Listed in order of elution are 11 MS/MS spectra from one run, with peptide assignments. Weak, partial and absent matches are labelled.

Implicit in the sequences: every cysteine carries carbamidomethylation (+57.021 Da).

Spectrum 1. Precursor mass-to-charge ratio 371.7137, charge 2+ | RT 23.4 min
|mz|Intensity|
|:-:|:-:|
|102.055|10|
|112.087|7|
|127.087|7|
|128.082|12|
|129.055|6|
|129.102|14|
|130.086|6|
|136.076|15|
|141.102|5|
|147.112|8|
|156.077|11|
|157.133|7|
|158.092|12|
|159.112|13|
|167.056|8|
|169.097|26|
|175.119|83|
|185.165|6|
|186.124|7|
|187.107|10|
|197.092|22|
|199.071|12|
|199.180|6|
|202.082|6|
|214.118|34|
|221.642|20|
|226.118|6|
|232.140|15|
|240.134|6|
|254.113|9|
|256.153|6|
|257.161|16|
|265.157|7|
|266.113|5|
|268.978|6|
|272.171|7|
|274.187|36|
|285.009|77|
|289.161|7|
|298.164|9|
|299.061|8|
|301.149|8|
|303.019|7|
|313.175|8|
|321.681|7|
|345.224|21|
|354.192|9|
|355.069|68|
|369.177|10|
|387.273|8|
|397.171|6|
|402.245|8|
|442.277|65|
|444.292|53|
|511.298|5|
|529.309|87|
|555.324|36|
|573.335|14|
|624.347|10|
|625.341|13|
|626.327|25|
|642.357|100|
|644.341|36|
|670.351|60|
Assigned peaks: 529.31 [y5] | 175.12 [y1] | 442.28 [y4] | 214.12 [b2] | 626.33 [y6-NH3] | 197.09 [b2-NH3] | 345.22 [y3] | 221.64 [y4^2] | 232.14 [y2] | 625.34 [y6-H2O] | 158.09 [y1-NH3] | 301.15 [b3] | 313.18 [y6-H2O^2] | 186.12 [a2] | 265.16 [y5^2] | 112.09 [immonium R-NH3] | 256.15 [y5-H2O^2]
Best candidate: VNSPIGR 0.98
Modified residues: none
Precursor mass error: -0.7 ppm

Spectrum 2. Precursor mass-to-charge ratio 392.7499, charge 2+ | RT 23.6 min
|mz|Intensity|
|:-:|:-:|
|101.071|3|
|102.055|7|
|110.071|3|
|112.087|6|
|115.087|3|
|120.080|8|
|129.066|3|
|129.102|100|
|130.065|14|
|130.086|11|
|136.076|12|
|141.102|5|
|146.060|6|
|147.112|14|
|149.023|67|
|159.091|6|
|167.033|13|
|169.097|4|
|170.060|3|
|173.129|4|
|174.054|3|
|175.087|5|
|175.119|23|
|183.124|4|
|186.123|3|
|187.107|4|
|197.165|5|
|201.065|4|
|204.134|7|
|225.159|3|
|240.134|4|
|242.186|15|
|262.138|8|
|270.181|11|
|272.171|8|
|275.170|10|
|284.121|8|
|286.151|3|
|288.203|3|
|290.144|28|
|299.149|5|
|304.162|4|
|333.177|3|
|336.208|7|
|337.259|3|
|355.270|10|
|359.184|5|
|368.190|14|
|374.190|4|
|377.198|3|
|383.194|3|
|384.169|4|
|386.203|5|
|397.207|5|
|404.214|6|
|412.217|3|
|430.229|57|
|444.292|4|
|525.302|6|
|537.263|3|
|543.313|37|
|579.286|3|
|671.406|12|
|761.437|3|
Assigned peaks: 129.10 [y1-H2O] | 430.23 [y4] | 543.31 [y5] | 242.19 [b2] | 147.11 [y1] | 671.41 [y6] | 130.09 [y1-NH3] | 355.27 [b3] | 262.14 [y2] | 284.12 [internal PAD] | 336.21 [y6^2] | 525.30 [y5-H2O] | 397.21 [internal IPAD] | 333.18 [y3] | 412.22 [y4-H2O] | 225.16 [b2-NH3] | 337.26 [b3-H2O]
Best candidate: IKIPADK 0.99
Modified residues: none
Precursor mass error: -0.2 ppm

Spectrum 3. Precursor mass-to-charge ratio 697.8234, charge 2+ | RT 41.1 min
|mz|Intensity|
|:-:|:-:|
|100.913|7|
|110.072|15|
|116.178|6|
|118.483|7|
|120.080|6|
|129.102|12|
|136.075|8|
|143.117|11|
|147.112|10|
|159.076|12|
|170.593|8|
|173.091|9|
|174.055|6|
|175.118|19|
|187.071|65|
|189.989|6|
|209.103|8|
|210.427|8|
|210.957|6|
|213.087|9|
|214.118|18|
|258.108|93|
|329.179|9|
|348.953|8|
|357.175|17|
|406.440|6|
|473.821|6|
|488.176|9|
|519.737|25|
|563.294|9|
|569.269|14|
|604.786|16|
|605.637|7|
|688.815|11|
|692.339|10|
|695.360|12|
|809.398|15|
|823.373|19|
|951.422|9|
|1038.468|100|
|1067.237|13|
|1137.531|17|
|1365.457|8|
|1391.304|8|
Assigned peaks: 1038.47 [y8] | 258.11 [b3] | 187.07 [b2] | 519.74 [y8^2] | 823.37 [y6] | 357.18 [b4] | 1137.53 [y9] | 604.79 [y10^2] | 569.27 [y9^2] | 129.10 [y1-H2O] | 159.08 [a2] | 688.82 [precursor-H2O^2] | 147.11 [y1] | 692.34 [y5] | 563.29 [y4] | 329.18 [a4] | 951.42 [y7]
Best candidate: DAAVSQMEEMRK 0.99
Modified residues: none
Precursor mass error: -0.5 ppm

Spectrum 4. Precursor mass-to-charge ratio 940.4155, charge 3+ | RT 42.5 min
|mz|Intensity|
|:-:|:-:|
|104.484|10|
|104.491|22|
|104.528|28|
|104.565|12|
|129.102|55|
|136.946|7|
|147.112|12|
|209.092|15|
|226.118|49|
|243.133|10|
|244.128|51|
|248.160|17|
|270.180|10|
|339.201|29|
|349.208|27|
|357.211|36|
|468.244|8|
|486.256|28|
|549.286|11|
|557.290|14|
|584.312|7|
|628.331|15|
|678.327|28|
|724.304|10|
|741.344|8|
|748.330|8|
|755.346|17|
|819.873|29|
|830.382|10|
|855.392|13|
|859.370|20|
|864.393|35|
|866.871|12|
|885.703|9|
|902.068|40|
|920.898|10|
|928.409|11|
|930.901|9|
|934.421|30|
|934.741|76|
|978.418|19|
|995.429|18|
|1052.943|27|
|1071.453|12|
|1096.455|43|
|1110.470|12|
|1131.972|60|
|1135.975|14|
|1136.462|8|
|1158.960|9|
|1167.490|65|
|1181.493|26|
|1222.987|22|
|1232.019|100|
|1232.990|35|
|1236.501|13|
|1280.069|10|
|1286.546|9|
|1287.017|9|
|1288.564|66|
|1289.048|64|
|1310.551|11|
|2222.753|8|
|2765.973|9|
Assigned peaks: 1232.02 [y22^2] | 934.74 [precursor-NH3^3] | 1288.56 [y23^2] | 1167.49 [y21^2] | 1131.97 [y20^2] | 129.10 [y1-H2O] | 244.13 [b2] | 226.12 [b2-H2O] | 1096.46 [y19^2] | 902.07 [y24^3] | 357.21 [b3] | 864.39 [y8] | 934.42 [precursor-H2O^3] | 339.20 [b3-H2O] | 819.87 [b14^2] | 678.33 [y6] | 486.26 [b4] | 349.21 [y3] | 1052.94 [y18^2] | 1181.49 [y11] | 1222.99 [y22-H2O^2] | 859.37 [y23^3] | 978.42 [b17^2] | 995.43 [y17^2] | 755.35 [b13^2] | 248.16 [y2] | 628.33 [b6] | 1135.98 [b20^2] | 557.29 [b5] | 855.39 [b15^2] | 1110.47 [y10] | 147.11 [y1] | 866.87 [y15^2] | 1071.45 [b19^2] | 1310.55 [y12] | 549.29 [y5] | 830.38 [b8] | 243.13 [internal LE] | 724.30 [y13^2] | 920.90 [b16^2] | 930.90 [y16^2] | 1286.55 [b23^2] | 1158.96 [y21-NH3^2] | 468.24 [b4-H2O]
Best candidate: DKLEAASDEQREHEAMDADEAETTK 0.99
Modified residues: none
Precursor mass error: +1.7 ppm

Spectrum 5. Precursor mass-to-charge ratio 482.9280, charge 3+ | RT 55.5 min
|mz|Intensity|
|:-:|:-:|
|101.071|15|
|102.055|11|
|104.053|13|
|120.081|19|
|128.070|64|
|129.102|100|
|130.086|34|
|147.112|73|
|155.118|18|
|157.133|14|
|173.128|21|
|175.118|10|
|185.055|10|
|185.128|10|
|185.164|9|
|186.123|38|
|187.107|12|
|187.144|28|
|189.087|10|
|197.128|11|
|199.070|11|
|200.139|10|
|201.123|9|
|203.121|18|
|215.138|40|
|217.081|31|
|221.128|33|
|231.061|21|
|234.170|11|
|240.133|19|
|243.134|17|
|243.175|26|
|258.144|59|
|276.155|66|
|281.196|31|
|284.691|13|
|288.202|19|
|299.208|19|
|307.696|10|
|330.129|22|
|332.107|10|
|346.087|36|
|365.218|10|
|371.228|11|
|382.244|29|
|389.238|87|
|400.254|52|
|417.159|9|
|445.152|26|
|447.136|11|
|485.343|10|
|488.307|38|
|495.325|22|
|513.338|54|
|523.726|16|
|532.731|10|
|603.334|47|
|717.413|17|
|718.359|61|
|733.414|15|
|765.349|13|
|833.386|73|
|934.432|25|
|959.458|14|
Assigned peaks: 129.10 [y1-H2O] | 389.24 [y3] | 147.11 [y1] | 833.39 [y7] | 276.16 [y2] | 718.36 [y6] | 258.14 [y2-H2O] | 513.34 [b5] | 400.25 [b4] | 603.33 [y5] | 215.14 [internal LT] | 186.12 [b2] | 488.31 [y4] | 346.09 [internal DDD] | 130.09 [y1-NH3] | 217.08 [internal TD] | 281.20 [b3-H2O] | 382.24 [b4-H2O] | 187.14 [internal LT-CO] | 445.15 [internal DDDV] | 934.43 [y8] | 495.33 [b5-H2O] | 330.13 [internal DDV] | 231.06 [internal DD] | 299.21 [b3] | 243.13 [internal IE] | 959.46 [b9] | 199.07 [internal TD-H2O] | 102.06 [immonium E] | 447.14 [internal TDDD] | 197.13 [internal LT-H2O] | 371.23 [y3-H2O] | 485.34 [a5] | 189.09 [internal TD-CO] | 332.11 [internal TDD] | 307.70 [b6^2]
Best candidate: GKLTLTDDDVIEK 0.99
Modified residues: none
Precursor mass error: +0.6 ppm

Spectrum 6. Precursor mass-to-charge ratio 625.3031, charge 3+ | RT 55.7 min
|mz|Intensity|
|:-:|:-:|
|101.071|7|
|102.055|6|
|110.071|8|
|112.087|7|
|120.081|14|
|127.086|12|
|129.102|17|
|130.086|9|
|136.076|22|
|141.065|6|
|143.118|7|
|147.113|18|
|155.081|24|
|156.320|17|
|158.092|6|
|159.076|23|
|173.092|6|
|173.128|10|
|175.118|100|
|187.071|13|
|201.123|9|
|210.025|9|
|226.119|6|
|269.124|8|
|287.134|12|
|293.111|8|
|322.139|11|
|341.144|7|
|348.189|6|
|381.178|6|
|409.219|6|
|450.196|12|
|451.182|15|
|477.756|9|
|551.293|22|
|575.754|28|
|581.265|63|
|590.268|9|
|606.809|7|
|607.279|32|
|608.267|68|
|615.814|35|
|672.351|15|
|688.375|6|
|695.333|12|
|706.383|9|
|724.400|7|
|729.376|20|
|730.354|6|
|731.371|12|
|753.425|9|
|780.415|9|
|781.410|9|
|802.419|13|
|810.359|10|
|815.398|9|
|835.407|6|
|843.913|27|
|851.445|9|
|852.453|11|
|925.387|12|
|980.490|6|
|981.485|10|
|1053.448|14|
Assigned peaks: 575.75 [y11^2] | 147.11 [y1] | 129.10 [y1-H2O] | 120.08 [immonium F] | 1053.45 [y10] | 925.39 [y8] | 695.33 [y6] | 810.36 [y7] | 706.38 [b7-H2O] | 130.09 [y1-NH3] | 110.07 [immonium H] | 724.40 [b7] | 101.07 [immonium Q] | 409.22 [b4]
Best candidate: TLHGLTTPGADDGDQTFK 0.90
Modified residues: none
Precursor mass error: +1.1 ppm

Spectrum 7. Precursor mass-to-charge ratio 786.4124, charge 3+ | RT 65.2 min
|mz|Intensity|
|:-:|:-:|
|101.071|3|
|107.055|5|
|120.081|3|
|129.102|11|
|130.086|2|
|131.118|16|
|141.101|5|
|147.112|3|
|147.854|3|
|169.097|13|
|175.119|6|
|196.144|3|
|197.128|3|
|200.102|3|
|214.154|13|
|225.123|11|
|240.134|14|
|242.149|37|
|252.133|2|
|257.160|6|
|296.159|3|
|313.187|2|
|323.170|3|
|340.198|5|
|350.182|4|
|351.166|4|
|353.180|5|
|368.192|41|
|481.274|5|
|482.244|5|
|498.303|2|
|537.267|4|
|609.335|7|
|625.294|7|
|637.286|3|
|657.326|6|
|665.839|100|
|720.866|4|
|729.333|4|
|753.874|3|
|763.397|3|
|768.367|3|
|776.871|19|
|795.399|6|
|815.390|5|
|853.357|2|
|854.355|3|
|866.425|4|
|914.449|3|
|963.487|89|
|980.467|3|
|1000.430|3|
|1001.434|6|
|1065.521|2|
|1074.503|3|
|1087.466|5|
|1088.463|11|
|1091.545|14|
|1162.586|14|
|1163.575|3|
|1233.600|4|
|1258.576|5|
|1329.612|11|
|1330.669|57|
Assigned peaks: 129.10 [y1-H2O] | 815.39 [y7] | 141.10 [b3-H2O^2] | 147.11 [y1] | 914.45 [y8] | 763.40 [b16-NH3^2] | 980.47 [y19^2] | 1065.52 [y21^2] | 130.09 [y1-NH3]
Best candidate: KVAVTVLSGSADESVVTHDDISK 0.60; else another sequence or form 0.40
Probably mixed in: QIAGLSFTDSNSSSR, charge 2, m/z 785.38; its peaks: 175.12 [y1] | 242.15 [b2] | 313.19 [b3] | 637.29 [y6] | 853.36 [y8] | 1000.43 [y9]

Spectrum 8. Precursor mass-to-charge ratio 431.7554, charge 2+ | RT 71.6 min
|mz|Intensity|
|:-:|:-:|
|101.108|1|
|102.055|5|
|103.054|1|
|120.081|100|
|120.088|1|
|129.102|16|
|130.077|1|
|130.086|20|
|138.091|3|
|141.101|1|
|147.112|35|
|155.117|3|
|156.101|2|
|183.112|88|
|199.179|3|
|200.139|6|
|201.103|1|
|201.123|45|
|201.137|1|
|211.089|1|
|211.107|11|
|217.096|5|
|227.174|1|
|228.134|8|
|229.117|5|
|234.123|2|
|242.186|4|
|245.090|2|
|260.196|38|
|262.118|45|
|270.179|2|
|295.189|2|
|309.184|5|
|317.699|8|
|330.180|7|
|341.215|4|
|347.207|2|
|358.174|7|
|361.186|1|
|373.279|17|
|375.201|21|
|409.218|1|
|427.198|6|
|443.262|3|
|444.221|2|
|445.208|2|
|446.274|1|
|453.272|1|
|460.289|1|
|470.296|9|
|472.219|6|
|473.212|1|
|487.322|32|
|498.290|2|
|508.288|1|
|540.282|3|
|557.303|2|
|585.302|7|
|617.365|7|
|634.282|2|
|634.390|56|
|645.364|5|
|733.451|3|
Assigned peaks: 120.08 [immonium F] | 634.39 [y5] | 262.12 [internal FN] | 201.12 [a2] | 260.20 [y2] | 147.11 [y1] | 487.32 [y4] | 375.20 [internal FNI] | 130.09 [y1-NH3] | 373.28 [y3] | 129.10 [y1-H2O] | 211.11 [b2-H2O] | 470.30 [y4-NH3] | 317.70 [y5^2] | 228.13 [internal NI] | 358.17 [b3-H2O] | 585.30 [b5-H2O] | 617.37 [y5-NH3] | 200.14 [internal NI-CO] | 472.22 [b4-H2O] | 102.06 [a1] | 229.12 [b2] | 309.18 [y5-NH3^2] | 341.22 [internal NIL] | 242.19 [y2-H2O] | 199.18 [internal IL-CO] | 234.12 [internal FN-CO] | 227.17 [internal IL] | 361.19 [internal VFN] | 101.11 [immonium K]
Best candidate: EVFNILK 0.99
Modified residues: none
Precursor mass error: +0.3 ppm

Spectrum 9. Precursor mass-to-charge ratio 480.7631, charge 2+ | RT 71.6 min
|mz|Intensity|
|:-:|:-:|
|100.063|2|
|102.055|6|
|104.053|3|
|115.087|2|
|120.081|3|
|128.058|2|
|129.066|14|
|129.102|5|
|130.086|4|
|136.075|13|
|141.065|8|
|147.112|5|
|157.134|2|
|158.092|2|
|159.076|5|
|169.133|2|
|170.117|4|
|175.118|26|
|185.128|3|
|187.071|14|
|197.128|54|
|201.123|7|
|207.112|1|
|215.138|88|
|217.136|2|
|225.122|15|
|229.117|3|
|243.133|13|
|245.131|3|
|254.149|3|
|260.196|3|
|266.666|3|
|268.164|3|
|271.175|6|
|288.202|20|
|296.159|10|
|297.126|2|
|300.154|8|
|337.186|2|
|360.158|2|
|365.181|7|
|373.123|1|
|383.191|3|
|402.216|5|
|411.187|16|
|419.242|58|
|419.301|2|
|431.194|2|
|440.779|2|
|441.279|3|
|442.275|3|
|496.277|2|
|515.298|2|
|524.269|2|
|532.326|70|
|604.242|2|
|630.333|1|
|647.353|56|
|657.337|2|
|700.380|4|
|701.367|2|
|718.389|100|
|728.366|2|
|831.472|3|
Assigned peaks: 718.39 [y6] | 215.14 [a2] | 532.33 [y4] | 419.24 [y3] | 647.35 [y5] | 175.12 [y1] | 288.20 [y2] | 411.19 [b4-H2O] | 225.12 [b2-H2O] | 187.07 [internal AD] | 243.13 [b2] | 296.16 [b3-H2O] | 300.15 [internal IAD] | 201.12 [internal DI-CO] | 102.06 [a1] | 271.18 [y2-NH3] | 402.22 [y3-NH3] | 159.08 [internal AD-CO] | 700.38 [y6-H2O] | 104.05 [immonium M] | 266.67 [y4^2] | 229.12 [internal DI] | 831.47 [y7] | 185.13 [internal IA] | 245.13 [internal IM] | 217.14 [internal IM-CO] | 524.27 [b5-H2O] | 431.19 [internal ADIM] | 158.09 [y1-NH3] | 701.37 [y6-NH3] | 515.30 [y4-NH3] | 360.16 [internal DIM] | 157.13 [internal IA-CO]
Best candidate: EIADIMLR 0.99
Modified residues: none
Precursor mass error: +0.7 ppm

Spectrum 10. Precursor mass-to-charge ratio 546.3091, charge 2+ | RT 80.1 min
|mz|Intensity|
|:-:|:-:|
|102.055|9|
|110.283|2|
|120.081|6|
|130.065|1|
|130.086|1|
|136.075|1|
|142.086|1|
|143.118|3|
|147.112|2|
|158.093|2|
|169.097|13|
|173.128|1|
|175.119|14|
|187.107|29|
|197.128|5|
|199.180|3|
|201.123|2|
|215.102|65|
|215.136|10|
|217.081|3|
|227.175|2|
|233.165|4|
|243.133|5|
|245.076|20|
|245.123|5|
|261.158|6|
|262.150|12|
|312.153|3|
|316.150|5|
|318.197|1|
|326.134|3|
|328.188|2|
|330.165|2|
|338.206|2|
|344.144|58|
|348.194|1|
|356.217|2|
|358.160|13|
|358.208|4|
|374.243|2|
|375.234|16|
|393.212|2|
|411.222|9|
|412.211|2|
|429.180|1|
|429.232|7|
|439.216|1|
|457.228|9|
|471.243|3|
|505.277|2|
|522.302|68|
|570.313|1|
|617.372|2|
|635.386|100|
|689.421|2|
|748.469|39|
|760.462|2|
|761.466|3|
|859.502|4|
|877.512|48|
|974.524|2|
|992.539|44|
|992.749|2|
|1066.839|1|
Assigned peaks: 635.39 [y5] | 522.30 [y4] | 215.10 [b2] | 344.14 [b3] | 877.51 [y7] | 992.54 [y8] | 748.47 [y6] | 187.11 [a2] | 245.08 [internal DE] | 375.23 [y3] | 175.12 [y1] | 358.16 [internal DEI] | 262.15 [y2] | 457.23 [b4] | 102.06 [immonium E] | 429.23 [a4] | 120.08 [immonium F] | 261.16 [internal IF] | 245.12 [y2-NH3] | 316.15 [a3] | 243.13 [internal EI] | 859.50 [y7-H2O] | 358.21 [y3-NH3] | 233.17 [internal IF-CO] | 471.24 [internal DEII] | 326.13 [b3-H2O] | 217.08 [internal DE-CO] | 199.18 [internal II-CO] | 227.18 [internal II] | 338.21 [internal EII-H2O] | 201.12 [internal LS] | 505.28 [y4-NH3] | 974.52 [y8-H2O] | 617.37 [y5-H2O] | 374.24 [internal IIF] | 356.22 [internal EII] | 158.09 [y1-NH3] | 318.20 [y5^2] | 570.31 [b5] | 173.13 [internal LS-CO] | 439.22 [b4-H2O] | 348.19 [internal FLS]
Best candidate: VDEIIFLSR 0.99
Modified residues: none
Precursor mass error: +1.3 ppm

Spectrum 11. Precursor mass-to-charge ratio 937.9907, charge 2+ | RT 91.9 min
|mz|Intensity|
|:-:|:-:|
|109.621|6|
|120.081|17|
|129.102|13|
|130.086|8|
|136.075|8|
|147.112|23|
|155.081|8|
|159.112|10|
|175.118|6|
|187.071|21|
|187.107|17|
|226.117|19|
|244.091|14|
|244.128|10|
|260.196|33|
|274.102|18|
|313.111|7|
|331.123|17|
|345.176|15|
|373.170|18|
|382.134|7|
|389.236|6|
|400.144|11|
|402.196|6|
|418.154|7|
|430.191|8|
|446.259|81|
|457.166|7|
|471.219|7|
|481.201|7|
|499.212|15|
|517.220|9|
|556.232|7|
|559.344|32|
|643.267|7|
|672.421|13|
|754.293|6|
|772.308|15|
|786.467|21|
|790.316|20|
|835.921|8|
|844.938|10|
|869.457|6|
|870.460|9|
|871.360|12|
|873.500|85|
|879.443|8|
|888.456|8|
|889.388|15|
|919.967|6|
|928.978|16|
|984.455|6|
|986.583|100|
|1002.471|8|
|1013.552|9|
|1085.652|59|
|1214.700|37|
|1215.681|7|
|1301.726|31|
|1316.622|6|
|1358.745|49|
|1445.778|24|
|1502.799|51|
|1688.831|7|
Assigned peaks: 986.58 [y9] | 873.50 [y8] | 446.26 [y4] | 1085.65 [y10] | 1502.80 [y15] | 1358.75 [y13] | 1214.70 [y11] | 260.20 [y2] | 559.34 [y5] | 1301.73 [y12] | 1445.78 [y14] | 147.11 [y1] | 187.07 [internal GE] | 786.47 [y7] | 790.32 [b9] | 226.12 [b3-H2O] | 274.10 [internal SGE] | 373.17 [b4] | 331.12 [internal SGEG] | 187.11 [b2] | 928.98 [precursor-H2O^2] | 772.31 [b9-H2O] | 889.39 [b10] | 345.18 [a4] | 499.21 [b6-H2O] | 244.09 [internal GEG] | 129.10 [y1-H2O] | 672.42 [y6] | 244.13 [b3] | 844.94 [y17^2] | 159.11 [a2] | 517.22 [b6] | 130.09 [y1-NH3] | 1002.47 [b11] | 430.19 [b5] | 888.46 [y18^2] | 879.44 [y18-H2O^2] | 643.27 [b8-H2O] | 556.23 [b7-H2O] | 389.24 [y3] | 402.20 [a5] | 984.46 [b11-H2O] | 1316.62 [b14]
Best candidate: VSGEGSGSEVLSNLIGELK 0.99
Modified residues: none
Precursor mass error: +1.9 ppm

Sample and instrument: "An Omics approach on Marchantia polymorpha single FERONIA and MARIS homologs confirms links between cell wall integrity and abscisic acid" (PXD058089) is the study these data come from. The sample under study is from Marchantia polymorpha. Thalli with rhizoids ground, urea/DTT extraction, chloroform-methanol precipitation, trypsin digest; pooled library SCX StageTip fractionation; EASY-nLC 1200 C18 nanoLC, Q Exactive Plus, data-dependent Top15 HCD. The sample: run type: fraction series; material: thallus with rhizoids; pooled conditions: Tak-1, Tak-2, Mpfer-1, Mpmri-1; extract: strong cation exchange fractionation; fraction: SCX fraction 7. Digestion protease: trypsin. The fragmentation method was HCD, and the measurements were made on Q Exactive Plus.